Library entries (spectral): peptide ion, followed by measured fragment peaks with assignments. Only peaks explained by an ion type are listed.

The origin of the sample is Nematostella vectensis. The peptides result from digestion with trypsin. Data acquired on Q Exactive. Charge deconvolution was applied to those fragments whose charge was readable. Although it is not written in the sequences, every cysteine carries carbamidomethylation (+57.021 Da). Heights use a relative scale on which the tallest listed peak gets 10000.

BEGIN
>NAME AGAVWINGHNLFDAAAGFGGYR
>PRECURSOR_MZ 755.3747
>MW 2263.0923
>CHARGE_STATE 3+
| Peak m/z | rel_int | Annotation |
| :-: | :-: | :-: |
| 159.091 | 1812 | Imm-W |
| 175.119 | 1738 | y1+ |
| 200.103 | 4114 | b3+ |
| 271.176 | 3599 | a4+ |
| 299.172 | 1974 | b4+ |
| 452.225 | 2255 | y4+ |
| 485.251 | 2119 | b5+ |
| 656.314 | 10000 | y6+ |
| 727.352 | 8296 | y7+ |
| 798.385 | 5513 | y8+ |
| 869.424 | 4397 | y9+ |
| 984.456 | 3665 | y10+ |
| 1105.590 | 1131 | a11+ |
| 1131.518 | 2788 | y11+ |
| 1133.575 | 1344 | b11+ |
| 1244.610 | 1158 | y12+ |
| 1358.651 | 1975 | y13+ |
| 1395.679 | 1870 | b13+ |
| 1779.856 | 2280 | y17+ |
| 1965.932 | 4292 | y18+ |
END
Reliability: confident

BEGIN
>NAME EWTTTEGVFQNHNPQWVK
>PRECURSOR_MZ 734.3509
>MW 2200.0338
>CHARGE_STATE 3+
| Peak m/z | rel_int | Annotation |
| :-: | :-: | :-: |
| 159.092 | 6398 | Imm-W |
| 246.181 | 2281 | y2+ |
| 288.136 | 4778 | a2+ |
| 298.121 | 4784 | b2-H2O+ |
| 432.258 | 3276 | y3+ |
| 657.374 | 6414 | y5+ |
| 908.465 | 2685 | y7+ |
| 1022.508 | 3376 | y8+ |
| 1297.643 | 3159 | y10+ |
| 1453.731 | 10000 | y12+ |
| 1564.758 | 4968 | y13-H2O+ |
| 1582.777 | 6978 | y13+ |
| 1683.825 | 8905 | y14+ |
| 1885.919 | 9626 | y16+ |
END
Reliability: confident

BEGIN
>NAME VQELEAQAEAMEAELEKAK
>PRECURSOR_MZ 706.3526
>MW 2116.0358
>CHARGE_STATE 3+
| Peak m/z | rel_int | Annotation |
| :-: | :-: | :-: |
| 147.113 | 1569 | y1+ |
| 183.077 | 1097 | int EA-H2O |
| 200.103 | 2352 | int AQ |
| 200.140 | 1593 | a2+ |
| 201.087 | 2505 | int EA |
| 201.123 | 1242 | y2-NH3+ |
| 211.108 | 4360 | b2-NH3+ |
| 215.139 | 3018 | int EL-CO |
| 218.150 | 1483 | y2+ |
| 225.124 | 1786 | int EL-H2O |
| 228.134 | 9736 | b2+ |
| 243.134 | 3335 | int EL |
| 258.109 | 2087 | int QE |
| 311.135 | 1705 | int EAQ-H2O |
| 314.171 | 1129 | int LEA |
| 329.146 | 1268 | int EAQ |
| 346.245 | 2098 | y3+ |
| 354.165 | 3894 | int ELE-H2O |
| 357.177 | 5312 | b3+ |
| 372.179 | 1583 | int ELE |
| 400.181 | 1130 | int EAQA |
| 443.212 | 1256 | int ELEA |
| 475.289 | 1920 | y4+ |
| 588.373 | 2280 | y5+ |
| 717.414 | 2153 | y6+ |
| 788.454 | 5068 | y7+ |
| 917.495 | 5371 | y8+ |
| 1048.534 | 6841 | y9+ |
| 1119.570 | 9224 | y10+ |
| 1248.613 | 6445 | y11+ |
| 1319.651 | 10000 | y12+ |
| 1430.695 | 5474 | y13-NH3+ |
| 1447.708 | 1641 | y13+ |
| 1501.730 | 1561 | y14-NH3+ |
| 1518.746 | 9097 | y14+ |
| 1629.788 | 2114 | y15-H2O+ |
| 1647.785 | 6040 | y15+ |
| 1760.875 | 5337 | y16+ |
| 1871.891 | 2888 | y17-H2O+ |
| 1889.912 | 7925 | y17+ |
| 1999.963 | 3530 | y18-H2O+ |
END
Reliability: confident

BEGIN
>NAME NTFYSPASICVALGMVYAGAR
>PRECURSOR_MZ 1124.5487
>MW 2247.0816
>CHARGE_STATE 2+
| Peak m/z | rel_int | Annotation |
| :-: | :-: | :-: |
| 175.119 | 389 | y1+ |
| 188.103 | 405 | a2+ |
| 198.088 | 424 | b2-H2O+ |
| 216.098 | 1753 | b2+ |
| 238.118 | 271 | int SPA-H2O |
| 251.103 | 286 | int YS |
| 256.130 | 506 | int SPA |
| 303.177 | 440 | y3+ |
| 311.139 | 133 | int FY |
| 335.171 | 348 | a3+ |
| 345.155 | 1176 | b3-H2O+ |
| 363.166 | 2062 | b3+ |
| 374.215 | 451 | y4+ |
| 398.170 | 468 | int FYS |
| 432.188 | 269 | int ASIC |
| 526.229 | 566 | b4+ |
| 537.278 | 1168 | y5+ |
| 595.247 | 826 | b5-H2O+ |
| 613.261 | 510 | b5+ |
| 636.346 | 556 | y6+ |
| 764.322 | 140 | b7-NH3+ |
| 767.383 | 508 | y7+ |
| 818.423 | 667 | y16++ |
| 824.407 | 3064 | y8+ |
| 937.488 | 1597 | y9+ |
| 1008.527 | 3020 | y10+ |
| 1107.593 | 1287 | y11+ |
| 1267.628 | 5479 | y12+ |
| 1380.714 | 997 | y13+ |
| 1467.748 | 1938 | y14+ |
| 1617.813 | 158 | y16-H2O+ |
| 1635.835 | 10000 | y16+ |
| 1722.866 | 4856 | y17+ |
| 1885.925 | 756 | y18+ |
END
Reliability: confident